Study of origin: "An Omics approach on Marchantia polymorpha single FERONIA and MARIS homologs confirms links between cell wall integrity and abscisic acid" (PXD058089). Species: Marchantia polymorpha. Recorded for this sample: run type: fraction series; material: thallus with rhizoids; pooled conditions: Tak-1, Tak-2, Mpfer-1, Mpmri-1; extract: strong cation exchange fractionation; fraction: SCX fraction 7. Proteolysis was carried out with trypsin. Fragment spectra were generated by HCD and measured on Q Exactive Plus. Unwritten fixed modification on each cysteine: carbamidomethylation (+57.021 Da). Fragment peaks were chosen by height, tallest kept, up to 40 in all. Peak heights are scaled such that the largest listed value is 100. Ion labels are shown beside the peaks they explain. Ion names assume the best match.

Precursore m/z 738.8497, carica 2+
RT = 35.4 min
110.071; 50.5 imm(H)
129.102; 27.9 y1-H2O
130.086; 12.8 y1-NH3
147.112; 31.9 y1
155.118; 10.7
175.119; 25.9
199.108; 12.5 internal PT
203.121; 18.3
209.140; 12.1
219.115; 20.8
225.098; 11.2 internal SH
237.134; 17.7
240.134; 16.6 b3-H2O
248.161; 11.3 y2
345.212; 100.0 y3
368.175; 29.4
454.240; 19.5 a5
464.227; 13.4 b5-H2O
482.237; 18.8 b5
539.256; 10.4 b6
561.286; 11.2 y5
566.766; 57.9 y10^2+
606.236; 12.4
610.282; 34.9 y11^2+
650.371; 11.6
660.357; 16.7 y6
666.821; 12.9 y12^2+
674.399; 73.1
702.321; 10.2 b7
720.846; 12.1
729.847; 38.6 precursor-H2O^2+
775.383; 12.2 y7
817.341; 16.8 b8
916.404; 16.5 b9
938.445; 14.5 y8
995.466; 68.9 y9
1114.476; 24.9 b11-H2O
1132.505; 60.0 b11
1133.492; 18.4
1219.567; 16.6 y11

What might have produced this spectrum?
GSLSHGYDVSEPTK, near certain

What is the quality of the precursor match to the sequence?
By calculation the m/z is 738.8519, which means an error of -3.0 ppm.